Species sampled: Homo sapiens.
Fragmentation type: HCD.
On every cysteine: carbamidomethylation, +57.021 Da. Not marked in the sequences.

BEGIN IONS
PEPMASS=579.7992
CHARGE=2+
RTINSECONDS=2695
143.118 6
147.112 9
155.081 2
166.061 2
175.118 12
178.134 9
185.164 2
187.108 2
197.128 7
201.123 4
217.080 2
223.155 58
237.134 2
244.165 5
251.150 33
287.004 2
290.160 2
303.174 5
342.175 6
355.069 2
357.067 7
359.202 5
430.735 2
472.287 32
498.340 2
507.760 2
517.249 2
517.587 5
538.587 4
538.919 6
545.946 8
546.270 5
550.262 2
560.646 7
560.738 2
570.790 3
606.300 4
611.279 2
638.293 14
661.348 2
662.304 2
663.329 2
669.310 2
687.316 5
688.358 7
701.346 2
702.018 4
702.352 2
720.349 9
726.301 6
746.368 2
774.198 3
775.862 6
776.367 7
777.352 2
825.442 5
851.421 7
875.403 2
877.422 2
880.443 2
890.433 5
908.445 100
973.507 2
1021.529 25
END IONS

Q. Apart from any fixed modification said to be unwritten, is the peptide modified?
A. Nope.

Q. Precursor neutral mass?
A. The m/z less the proton mass (1.00728), all multiplied by 2, is 1157.584 Da.

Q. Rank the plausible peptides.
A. HIGYTDLPSR - 99%

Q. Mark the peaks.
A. y8 908.445 | a2 223.155 | b2 251.150 | y4 472.287 | y9 1021.529 | y1 175.118 | y6 688.358 | y7 851.421 | y3-NH3 342.175 | b6 687.316 | y3 359.202 | y8-H2O 890.433 | parent-H2O++ 570.790 | b3-H2O 290.160 | int(TD) 217.080

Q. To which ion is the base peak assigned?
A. The peak at m/z 908.445 is assigned to y8, which represents the last 8 residues (GYTDLPSR), charge 1+.

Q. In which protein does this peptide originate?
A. NAD(P) transhydrogenase, mitochondrial (NNT, Q13423), residues 370 to 379.

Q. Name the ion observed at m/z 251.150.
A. The m/z 251.150 peak is b2, meaning the first 2 residues (HI), charge 1+.